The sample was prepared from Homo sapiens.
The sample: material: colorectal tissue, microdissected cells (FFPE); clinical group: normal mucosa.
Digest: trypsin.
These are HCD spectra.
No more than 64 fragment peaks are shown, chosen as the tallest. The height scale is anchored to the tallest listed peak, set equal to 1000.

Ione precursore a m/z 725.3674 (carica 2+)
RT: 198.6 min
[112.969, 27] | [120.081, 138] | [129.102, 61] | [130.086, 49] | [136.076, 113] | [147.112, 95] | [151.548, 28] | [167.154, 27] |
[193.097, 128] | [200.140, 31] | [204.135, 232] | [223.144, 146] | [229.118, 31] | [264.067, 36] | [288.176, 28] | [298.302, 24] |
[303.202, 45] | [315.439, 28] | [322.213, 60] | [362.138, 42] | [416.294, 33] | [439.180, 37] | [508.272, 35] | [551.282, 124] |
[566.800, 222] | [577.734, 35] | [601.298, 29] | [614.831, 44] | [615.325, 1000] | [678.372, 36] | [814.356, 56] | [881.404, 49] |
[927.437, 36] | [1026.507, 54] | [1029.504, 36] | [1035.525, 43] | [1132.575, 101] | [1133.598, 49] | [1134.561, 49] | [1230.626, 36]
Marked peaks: 120.08 = immonium F | 129.10 = y1-H2O+ | 130.09 = y1-NH3+ | 136.08 = immonium Y | 147.11 = y1+ | 193.10 = a2+ | 204.14 = y2+ | 229.12 = int. DI | 303.20 = y3+ | 416.29 = y4+ | 439.18 = int. PPED | 566.80 = y10++ | 615.33 = y11++ | 678.37 = y6+ | 1035.53 = y9+ | 1132.58 = y10+
Candidate: GYPPEDIFN(deam)LVGK, probability 0.99
Modified residues: deamidation on N9; Molecular formula: C68H100N14O21; Monoisotopic mass: 1448.7187 Da; Intensity explained: 68%; Cleavages seen: 8 of 12; Observed mass: 1448.720 Da